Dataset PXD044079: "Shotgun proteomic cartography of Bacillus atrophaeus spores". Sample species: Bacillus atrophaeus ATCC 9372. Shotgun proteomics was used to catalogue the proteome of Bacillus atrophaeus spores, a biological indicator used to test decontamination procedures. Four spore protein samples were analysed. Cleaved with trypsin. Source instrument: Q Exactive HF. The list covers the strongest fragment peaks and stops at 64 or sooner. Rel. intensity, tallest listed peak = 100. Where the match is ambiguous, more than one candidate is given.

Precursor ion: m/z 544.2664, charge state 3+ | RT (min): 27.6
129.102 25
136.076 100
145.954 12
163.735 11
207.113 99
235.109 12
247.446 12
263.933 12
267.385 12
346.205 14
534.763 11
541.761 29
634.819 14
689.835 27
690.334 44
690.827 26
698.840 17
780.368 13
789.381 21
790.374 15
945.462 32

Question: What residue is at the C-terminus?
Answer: K = lysine.

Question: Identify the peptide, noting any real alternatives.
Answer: AYQSVHGVGEQEAQK
ID confidence: high, 99%

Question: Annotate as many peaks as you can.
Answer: 129.102: y1-H2O, 136.076: imm(Y), 207.113: a2, 235.109: b2, 346.205: y3, 541.761: y10^2, 634.819: y12^2, 689.835: y13-H2O^2, 690.334: y13-NH3^2, 698.840: y13^2, 780.368: y14^2, 789.381: y7, 945.462: y9

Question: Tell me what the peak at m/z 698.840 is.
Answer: What appears at m/z 698.840 is y13^2, namely the last 13 residues (QSVHGVGEQEAQK), charge 2+.

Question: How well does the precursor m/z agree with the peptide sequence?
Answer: Calculation gives m/z 544.2655, hence an error of +1.6 ppm.